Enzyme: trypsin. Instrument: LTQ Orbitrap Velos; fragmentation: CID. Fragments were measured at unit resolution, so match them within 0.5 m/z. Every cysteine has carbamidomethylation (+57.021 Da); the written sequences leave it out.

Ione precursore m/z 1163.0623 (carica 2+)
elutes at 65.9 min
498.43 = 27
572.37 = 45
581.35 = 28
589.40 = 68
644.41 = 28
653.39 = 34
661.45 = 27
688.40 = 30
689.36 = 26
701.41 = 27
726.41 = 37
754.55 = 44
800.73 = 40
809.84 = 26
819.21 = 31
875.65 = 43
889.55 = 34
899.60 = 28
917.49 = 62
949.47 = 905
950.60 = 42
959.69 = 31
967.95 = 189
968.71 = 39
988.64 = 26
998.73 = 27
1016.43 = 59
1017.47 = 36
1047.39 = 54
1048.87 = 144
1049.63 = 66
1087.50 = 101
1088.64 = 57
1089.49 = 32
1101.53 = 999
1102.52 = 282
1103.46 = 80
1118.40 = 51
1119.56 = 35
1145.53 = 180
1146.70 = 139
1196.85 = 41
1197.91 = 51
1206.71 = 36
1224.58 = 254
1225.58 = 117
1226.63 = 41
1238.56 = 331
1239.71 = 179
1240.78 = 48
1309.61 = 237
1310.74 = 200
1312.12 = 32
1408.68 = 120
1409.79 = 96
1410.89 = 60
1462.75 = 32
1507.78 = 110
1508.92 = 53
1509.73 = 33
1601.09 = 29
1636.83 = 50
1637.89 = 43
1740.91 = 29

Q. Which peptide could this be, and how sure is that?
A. {"VEYPEAEVVAHPECEQAVLR": "high"}

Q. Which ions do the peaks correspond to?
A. y13^2 at 754.55; a8 at 889.55; b8 at 917.49; y17^2 at 967.95; b9 at 1016.43; b9 M+1 at 1017.47; y18^2 at 1048.87; b10 at 1087.50; b10 M+1 at 1088.64; y9 at 1101.53; y9 M+1 at 1102.52; b11-H2O at 1206.71; b11 at 1224.58; b11 M+1 at 1225.58; y10 at 1238.56; y10 M+1 at 1239.71; y11 at 1309.61; y11 M+1 at 1310.74; y12 at 1408.68; y12 M+1 at 1409.79; y13 at 1507.78; y13 M+1 at 1508.92; y14 at 1636.83; y14 M+1 at 1637.89

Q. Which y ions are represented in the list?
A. y9, y10, y11, y12, y13, y14, y17 and y18.

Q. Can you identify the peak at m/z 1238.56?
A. Ion y10 is the peak at m/z 1238.56: the last 10 residues (HPECEQAVLR), charge 1+.